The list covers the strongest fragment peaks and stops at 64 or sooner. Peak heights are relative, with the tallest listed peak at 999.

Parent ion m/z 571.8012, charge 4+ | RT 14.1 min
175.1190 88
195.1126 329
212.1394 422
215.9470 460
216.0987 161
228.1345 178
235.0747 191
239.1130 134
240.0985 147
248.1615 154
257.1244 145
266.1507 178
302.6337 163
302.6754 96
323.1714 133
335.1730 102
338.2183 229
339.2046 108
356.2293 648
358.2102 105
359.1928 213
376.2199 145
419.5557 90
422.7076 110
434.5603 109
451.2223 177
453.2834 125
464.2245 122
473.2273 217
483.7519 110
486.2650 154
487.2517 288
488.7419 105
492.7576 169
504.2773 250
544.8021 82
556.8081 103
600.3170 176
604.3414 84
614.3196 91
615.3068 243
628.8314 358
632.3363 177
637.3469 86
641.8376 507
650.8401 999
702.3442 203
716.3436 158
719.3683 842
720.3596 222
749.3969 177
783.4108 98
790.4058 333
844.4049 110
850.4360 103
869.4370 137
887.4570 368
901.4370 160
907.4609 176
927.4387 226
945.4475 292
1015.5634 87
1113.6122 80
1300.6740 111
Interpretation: KVQPPQQQHQTPPASQQQTK (confidence 0.99)
Precursor error: +1.6 ppm | Organism: Echinococcus multilocularis
Peak labels:
| m/z | ion |
|---|---|
| 195.1126 | internal PP |
| 216.0987 | internal SQ |
| 228.1345 | internal VQ |
| 248.1615 | y2 |
| 257.1244 | internal QQ |
| 266.1507 | internal PPA |
| 323.1714 | internal QPP |
| 338.2183 | b3-H2O |
| 339.2046 | b3-NH3 |
| 356.2293 | b3 |
| 358.2102 | y3-H2O |
| 359.1928 | y3-NH3 |
| 376.2199 | y3 |
| 453.2834 | b4 |
| 464.2245 | internal HQTP |
| 483.7519 | y9-H2O^2 |
| 486.2650 | y4-H2O |
| 487.2517 | y4-NH3 |
| 492.7576 | y9^2 |
| 504.2773 | y4 |
| 600.3170 | b10^2 |
| 614.3196 | y5-H2O |
| 615.3068 | y5-NH3 |
| 632.3363 | y5 |
| 641.8376 | b11-H2O^2 |
| 650.8401 | b11^2 |
| 702.3442 | y6-NH3 |
| 716.3436 | internal PPQQQH |
| 719.3683 | y6 |
| 783.4108 | b14^2 |
| 790.4058 | y7 |
| 887.4570 | y8 |
| 1300.6740 | b11 |

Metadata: The analysed material came from Echinococcus multilocularis. Conditions of this sample: material: metacestode vesicle tissue; method: nanoLC C18, Q Exactive, data-dependent label-free. The enzyme used for digestion was trypsin. Tandem mass spectra were obtained by HCD.